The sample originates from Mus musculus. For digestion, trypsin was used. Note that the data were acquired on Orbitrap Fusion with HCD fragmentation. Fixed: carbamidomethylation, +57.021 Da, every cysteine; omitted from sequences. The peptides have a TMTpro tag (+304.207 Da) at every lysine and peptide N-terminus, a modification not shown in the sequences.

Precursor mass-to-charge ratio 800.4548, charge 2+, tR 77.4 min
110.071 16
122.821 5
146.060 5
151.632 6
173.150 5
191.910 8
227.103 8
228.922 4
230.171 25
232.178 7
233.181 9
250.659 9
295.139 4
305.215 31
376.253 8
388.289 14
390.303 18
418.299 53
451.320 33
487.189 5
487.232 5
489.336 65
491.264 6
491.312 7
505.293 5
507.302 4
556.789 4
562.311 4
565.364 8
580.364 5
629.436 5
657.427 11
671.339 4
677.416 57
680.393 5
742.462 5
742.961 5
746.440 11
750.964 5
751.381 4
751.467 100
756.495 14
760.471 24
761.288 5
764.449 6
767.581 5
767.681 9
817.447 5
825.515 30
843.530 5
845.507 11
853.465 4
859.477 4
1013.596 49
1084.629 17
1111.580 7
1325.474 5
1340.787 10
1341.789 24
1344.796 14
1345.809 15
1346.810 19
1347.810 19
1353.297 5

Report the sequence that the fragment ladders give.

Given a precursor m/z of 800.4548 and a charge of 2+, the neutral mass equals 1598.895 Da.

We read the y series from the C-terminus, starting from water plus a proton (19.018):
y1 451.320: +432.302 = K(+304.21)
y2 580.364: +129.044 = E
y3 677.416: +97.052 = P
y ion 1111.580: +434.164 = a gap, not read here
Step from the final y ion to the whole peptide (MH+): 488.32 = possibly A + L/I, after taking off the terminal +304.21 (order not shown)

b ladder (N-terminus first), start = proton (1.007):
b1 418.299: +417.292 = L/I with the terminal +304.21
b2 489.336: +71.037 = A
b4 657.427: +168.091 = possibly A + P (order not shown)
b5 756.495: +99.068 = V

Joining the ladders at b 756.495 and y 677.416: 167.00 = S(+79.97)

The steps fix LA(168.091 Da)VS[Phospho]PEK, where a mass stands for residues that they leave open. Leu and Ile weigh the same, so both are written L.

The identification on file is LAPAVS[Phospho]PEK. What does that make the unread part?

168.091 Da is PA, whose residues add up to 168.090.
Peptide mass: 1598.893 Da (calculated).

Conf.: 0.99
Marked peaks: 451.320 is y1 | 580.364 is y2 | 677.416 is y3 | 1111.580 is y7 | 418.299 is b1 | 489.336 is b2 | 657.427 is b4 | 756.495 is b5 | 746.440 is y4-H3PO4 | 845.507 is y5-H3PO4 | 1013.596 is y7-H3PO4 | 507.302 is y7-H3PO4^2 | 1084.629 is y8-H3PO4 | 825.515 is b6-H3PO4 | 390.303 is a1 | 629.436 is a4 | 751.467 is p-H3PO4^2 | 227.103 is PE internal | 305.215 is intact tag